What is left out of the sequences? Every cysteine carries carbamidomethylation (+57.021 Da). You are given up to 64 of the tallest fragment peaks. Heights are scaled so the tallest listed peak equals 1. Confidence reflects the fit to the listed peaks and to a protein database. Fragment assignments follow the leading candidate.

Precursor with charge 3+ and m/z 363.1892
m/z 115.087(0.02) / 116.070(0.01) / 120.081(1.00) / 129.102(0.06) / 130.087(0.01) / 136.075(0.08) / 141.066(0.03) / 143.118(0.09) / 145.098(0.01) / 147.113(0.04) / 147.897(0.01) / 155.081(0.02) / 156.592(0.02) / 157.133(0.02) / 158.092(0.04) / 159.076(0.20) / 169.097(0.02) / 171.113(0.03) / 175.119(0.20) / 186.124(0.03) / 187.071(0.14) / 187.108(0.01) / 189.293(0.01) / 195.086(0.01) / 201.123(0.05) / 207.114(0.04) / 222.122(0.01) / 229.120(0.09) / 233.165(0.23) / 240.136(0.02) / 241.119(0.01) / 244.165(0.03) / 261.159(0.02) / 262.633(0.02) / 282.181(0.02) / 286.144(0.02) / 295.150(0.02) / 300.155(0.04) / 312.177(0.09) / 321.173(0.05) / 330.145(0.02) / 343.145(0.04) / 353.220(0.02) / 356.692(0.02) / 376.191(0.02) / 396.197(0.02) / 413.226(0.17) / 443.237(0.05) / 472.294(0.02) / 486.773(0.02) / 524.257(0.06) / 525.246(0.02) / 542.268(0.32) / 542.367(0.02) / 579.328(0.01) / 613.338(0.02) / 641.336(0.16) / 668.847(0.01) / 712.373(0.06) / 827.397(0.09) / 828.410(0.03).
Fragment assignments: 120.081 -> imm F | 143.118 -> internal AV-CO | 156.592 -> y2 2+ | 158.092 -> y1-NH3 | 159.076 -> internal DA-CO | 171.113 -> internal AV | 175.119 -> y1 | 187.071 -> internal DA | 201.123 -> internal ID-CO | 207.114 -> y3 2+ | 229.120 -> internal ID | 233.165 -> a2 | 261.159 -> b2 | 262.633 -> y4-H2O 2+ | 295.150 -> y2-NH3 | 300.155 -> internal IDA | 312.177 -> y2 | 321.173 -> y5 2+ | 356.692 -> y6 2+ | 396.197 -> y3-NH3 | 413.226 -> y3 | 524.257 -> y4-H2O | 525.246 -> y4-NH3 | 542.268 -> y4 | 641.336 -> y5 | 712.373 -> y6 | 827.397 -> y7
Top candidate: FIDAVETHR
Conf.: 0.99
Mods: none
Formula: C48H74N14O15
Precursor error: -0.0 ppm
Explained intensity: 81%
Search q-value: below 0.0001
Protein: Acyl-CoA synthetase (Rmet_4949, Q1LDG5)
Species: Cupriavidus metallidurans
Measured neutral mass: 1086.546 Da

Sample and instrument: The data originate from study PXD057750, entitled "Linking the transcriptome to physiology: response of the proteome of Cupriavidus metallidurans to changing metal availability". Species: Cupriavidus metallidurans CH34. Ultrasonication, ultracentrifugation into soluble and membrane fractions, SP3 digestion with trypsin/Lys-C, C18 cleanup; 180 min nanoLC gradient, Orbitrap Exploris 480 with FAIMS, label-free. Recorded for this sample: medium: Tris-buffered mineral salt medium with sodium gluconate. Enzyme used for proteolysis: trypsin. Mass spectrometer Orbitrap Exploris 480, fragmentation HCD.